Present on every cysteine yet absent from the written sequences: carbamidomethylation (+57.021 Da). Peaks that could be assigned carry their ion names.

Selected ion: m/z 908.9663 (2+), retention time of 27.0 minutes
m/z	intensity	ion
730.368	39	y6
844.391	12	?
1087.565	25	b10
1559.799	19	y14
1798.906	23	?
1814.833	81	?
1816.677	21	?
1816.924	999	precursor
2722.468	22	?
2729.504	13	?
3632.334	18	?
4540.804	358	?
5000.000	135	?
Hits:
#1 KESGIDITKDPQAMQR, 30%
#2 KESGLDITKDPQAMQR, 30%
#3 another sequence or form, 40%
Mass alone cannot separate the I and L versions.

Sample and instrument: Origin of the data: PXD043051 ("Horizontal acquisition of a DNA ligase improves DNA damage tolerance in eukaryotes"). The sample was prepared from Adineta vaga. Sample details: material: whole animal soluble protein extract. Protease: trypsin. Which instrument? timsTOF Pro.